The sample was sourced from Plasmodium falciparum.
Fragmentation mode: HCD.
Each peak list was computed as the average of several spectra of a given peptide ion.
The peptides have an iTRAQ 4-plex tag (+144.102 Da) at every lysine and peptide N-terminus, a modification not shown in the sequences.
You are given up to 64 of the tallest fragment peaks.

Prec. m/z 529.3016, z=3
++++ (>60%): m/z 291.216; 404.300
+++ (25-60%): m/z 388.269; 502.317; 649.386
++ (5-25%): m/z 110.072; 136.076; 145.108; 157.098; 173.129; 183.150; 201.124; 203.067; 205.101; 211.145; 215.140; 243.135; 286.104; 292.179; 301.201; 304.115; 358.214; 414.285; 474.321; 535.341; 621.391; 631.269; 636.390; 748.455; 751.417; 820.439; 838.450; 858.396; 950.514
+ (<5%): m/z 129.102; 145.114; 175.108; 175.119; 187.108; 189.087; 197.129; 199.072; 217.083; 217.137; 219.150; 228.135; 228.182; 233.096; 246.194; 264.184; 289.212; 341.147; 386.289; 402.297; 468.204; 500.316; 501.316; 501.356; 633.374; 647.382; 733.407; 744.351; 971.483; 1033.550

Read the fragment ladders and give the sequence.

The neutral mass of the precursor (m/z 529.3016, 3+) is 1584.883 Da.

y ladder, starting at 19.018 for water plus a proton, read from the C-terminus:
y1 291.216: +272.198 = K(+144.10)
y2 404.300: +113.084 = L/I
y3 535.341: +131.041 = M
y4 636.390: +101.049 = T
y5 751.417: +115.027 = D
y6 838.450: +87.033 = S
From the last y ion to the intact peptide (MH+): 747.44 = a gap of unknown composition

Take a proton (1.007) as the start and read the b series from the N-terminus:
b1 292.179: +291.172 = F with the terminal +144.10
b3 502.317: +210.138 = a gap that may be L/I + P (this step gives no order)
b4 649.386: +147.069 = F
b5 748.455: +99.069 = V
b7 950.514: +202.059 = a gap that may be A + M, or C + V, or D + S (this step gives no order)

What the steps support is F[210.138]FVSDTMLK; they leave the rest open. Leu and Ile weigh the same, so both are written L.

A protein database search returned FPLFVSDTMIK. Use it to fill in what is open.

The gap of 210.138 is PL, calculated 210.137.
Total: 1584.883 Da calculated, 1584.883 Da from the precursor.

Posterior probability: 99%
Explained peaks:
145.108 → intact tag
183.150 → internal PL-CO
187.108 → internal VS
189.087 → internal DT-CO
199.072 → internal DT-H2O
203.067 → internal SD
205.101 → internal TM-CO
211.145 → internal PL
217.083 → internal DT
233.096 → internal TM
264.184 → a1
286.104 → internal SDT-H2O
291.216 → y1
292.179 → b1
304.115 → internal SDT
358.214 → internal PLF
386.289 → y2-H2O
404.300 → y2
474.321 → a3
502.317 → b3
535.341 → y3
621.391 → a4
636.390 → y4
649.386 → b4
733.407 → y5-H2O
748.455 → b5
751.417 → y5
820.439 → y6-H2O
838.450 → y6
950.514 → b7
1033.550 → b8-H2O